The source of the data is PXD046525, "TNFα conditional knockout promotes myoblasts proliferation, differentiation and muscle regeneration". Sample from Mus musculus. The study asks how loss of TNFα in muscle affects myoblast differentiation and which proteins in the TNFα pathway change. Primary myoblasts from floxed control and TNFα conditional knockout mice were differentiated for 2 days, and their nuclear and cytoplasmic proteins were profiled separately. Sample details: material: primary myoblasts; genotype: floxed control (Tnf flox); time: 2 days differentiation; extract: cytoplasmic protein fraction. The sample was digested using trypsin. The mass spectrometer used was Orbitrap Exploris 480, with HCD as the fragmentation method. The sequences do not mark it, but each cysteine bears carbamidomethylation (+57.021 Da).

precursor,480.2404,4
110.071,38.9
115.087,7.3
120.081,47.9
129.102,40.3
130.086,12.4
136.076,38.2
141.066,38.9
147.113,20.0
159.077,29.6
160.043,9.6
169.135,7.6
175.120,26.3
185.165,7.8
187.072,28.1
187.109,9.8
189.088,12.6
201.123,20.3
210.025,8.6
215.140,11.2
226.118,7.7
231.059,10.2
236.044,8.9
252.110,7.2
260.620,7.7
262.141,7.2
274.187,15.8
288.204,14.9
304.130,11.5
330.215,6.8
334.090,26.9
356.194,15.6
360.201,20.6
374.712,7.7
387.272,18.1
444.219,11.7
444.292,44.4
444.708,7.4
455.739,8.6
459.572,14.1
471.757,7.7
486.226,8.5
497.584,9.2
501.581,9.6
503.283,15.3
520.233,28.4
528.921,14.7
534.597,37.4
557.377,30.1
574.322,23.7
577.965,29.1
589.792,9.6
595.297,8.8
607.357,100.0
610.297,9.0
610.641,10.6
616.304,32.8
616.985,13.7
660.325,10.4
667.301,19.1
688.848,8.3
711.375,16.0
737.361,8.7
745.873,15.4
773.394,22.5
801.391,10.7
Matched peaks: 129.102 y1-H2O | 110.071 imm(H) | 616.304 y16(3+) | 159.077 a2 | 577.965 y15(3+) | 187.072 b2 | 574.322 y5 | 147.113 y1 | 711.375 y6 | 356.194 y6(2+) | 745.873 y13(2+) | 503.283 y4 | 459.572 y12(3+) | 130.086 y1-NH3 | 801.391 y14-NH3(2+) | 497.584 y13(3+) | 737.361 y13-NH3(2+) | 455.739 y8(2+) | 688.848 y12(2+) | 262.141 y2
Peptide candidates: {"ADLQNHLDTAQHALQDK": "99%"}
Precursor error: -0.8 ppm; Matched intensity: 32%; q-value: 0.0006; From protein: Early endosome antigen 1 (Eea1, Q8BL66); Position in protein: 663-679; Taxon: Mus musculus; Stretches of unproven order: L3-Q4, H6-T9, A10-Q11, L14-Q15
Probably mixed in: SKICANVFCGAGR (3+, m/z 480.57): 175.120 y1 | 360.201 y4 | 520.233 y5 | 667.301 y6 | 773.394 b7